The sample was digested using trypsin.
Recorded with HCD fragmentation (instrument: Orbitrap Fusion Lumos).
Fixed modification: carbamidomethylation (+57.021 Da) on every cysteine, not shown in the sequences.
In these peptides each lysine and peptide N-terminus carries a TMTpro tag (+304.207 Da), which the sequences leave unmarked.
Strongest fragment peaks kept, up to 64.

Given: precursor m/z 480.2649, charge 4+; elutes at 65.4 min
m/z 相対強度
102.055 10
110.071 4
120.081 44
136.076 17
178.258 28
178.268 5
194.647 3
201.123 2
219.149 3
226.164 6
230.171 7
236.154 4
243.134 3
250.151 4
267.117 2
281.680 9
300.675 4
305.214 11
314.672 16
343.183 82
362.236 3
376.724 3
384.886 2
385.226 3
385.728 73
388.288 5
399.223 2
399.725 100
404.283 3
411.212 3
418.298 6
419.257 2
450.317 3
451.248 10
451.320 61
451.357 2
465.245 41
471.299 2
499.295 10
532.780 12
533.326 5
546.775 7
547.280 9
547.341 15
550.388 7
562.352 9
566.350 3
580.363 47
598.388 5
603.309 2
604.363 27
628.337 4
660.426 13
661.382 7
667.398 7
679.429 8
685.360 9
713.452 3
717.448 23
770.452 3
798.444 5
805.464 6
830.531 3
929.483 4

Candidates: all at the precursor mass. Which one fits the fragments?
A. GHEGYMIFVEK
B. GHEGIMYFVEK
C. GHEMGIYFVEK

Pick B, GHEGIMYFVEK. b and y ion matches: 12 for A, 16 for B and 12 for C.

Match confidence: confident
Annotated peaks:
102.06  imm E
110.07  imm H
120.08  imm F
136.08  imm Y
226.16  y1(2+)
250.15  b2(2+)
281.68  y2-18(2+)
305.21  cleaved tag
314.67  b3(2+)
343.18  b4(2+)
362.24  b1
399.73  b5(2+)
451.32  y1
465.25  b6(2+)
471.30  a2
499.30  b2
546.78  b7(2+)
547.28  b7(2+) isotope
562.35  y2-18
580.36  y2
628.34  b3
679.43  y3
685.36  b4
770.45  a5
798.44  b5
929.48  b6